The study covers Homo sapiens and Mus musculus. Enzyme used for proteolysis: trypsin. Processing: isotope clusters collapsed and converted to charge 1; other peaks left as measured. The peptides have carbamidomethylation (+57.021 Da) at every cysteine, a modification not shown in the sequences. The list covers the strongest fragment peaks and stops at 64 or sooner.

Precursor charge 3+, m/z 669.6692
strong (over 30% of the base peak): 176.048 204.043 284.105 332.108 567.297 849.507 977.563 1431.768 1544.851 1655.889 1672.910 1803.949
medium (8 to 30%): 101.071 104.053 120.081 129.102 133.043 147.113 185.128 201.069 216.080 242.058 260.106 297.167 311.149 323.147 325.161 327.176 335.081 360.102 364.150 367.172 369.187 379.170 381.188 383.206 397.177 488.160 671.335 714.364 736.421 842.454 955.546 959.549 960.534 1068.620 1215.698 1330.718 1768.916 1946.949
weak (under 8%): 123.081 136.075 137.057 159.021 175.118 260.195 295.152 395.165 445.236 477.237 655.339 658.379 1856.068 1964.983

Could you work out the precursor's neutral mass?
Taking the proton mass 1.00728 off the m/z and then multiplying by 3 gives 2005.986 Da.

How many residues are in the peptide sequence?
It contains 16 residues.

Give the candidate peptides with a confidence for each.
[Carbamyl]-CMQLTDFILKFPHSAR
ID confidence: 0.85

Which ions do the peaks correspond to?
y15+ 1803.95, y13+ 1544.85, y12+ 1431.77, b1+ 204.04, y14+ 1672.91, y14-NH3+ 1655.89, a1+ 176.05, y5+ 567.30, y6+ 714.36, imm(C(cam)) 133.04, y8+ 955.55, imm(Q) 101.07, imm(F) 120.08, y7+ 842.45, y11+ 1330.72, y10+ 1215.70, imm(M) 104.05, int(MQ) 260.11, b2+ 335.08, int(TDF) 364.15, y9+ 1068.62, y1+ 175.12